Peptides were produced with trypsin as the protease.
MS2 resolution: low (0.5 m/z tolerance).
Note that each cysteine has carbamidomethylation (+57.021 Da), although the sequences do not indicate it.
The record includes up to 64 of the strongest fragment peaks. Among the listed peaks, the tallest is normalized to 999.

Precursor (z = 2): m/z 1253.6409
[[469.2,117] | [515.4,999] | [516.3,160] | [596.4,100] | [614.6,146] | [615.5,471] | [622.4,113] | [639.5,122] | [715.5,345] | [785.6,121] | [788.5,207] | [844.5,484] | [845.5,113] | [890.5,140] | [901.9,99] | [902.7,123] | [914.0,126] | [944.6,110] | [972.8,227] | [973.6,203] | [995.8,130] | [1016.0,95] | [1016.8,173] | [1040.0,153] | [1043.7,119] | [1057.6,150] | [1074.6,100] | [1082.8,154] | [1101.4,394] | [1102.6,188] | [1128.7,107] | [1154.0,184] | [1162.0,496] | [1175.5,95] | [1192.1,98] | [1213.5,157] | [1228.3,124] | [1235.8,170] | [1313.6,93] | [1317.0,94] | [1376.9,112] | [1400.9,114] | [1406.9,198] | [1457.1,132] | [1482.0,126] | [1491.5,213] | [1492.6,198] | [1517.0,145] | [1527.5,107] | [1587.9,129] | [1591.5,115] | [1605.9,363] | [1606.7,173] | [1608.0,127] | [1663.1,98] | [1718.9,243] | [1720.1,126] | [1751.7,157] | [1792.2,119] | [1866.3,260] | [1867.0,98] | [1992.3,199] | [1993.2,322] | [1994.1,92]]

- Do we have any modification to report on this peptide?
  Nope.

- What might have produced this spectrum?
  AIPIFVFLNDQFEQETVWGPR - 0.99

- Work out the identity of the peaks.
  515.4 y4+, 1162.0 y19++, 844.5 y7+, 1101.4 y9+, 1605.9 y13+, 715.5 y6+, 1718.9 y14+, 788.5 b7+, 1102.6 y9+ M+1, 1606.7 y13+ M+1, 516.3 y4+ M+1, 1517.0 b13-H2O+, 845.5 y7+ M+1, 1376.9 y11+, 596.4 y5-H2O+, 1663.1 b14+

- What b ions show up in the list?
  b7 and b14.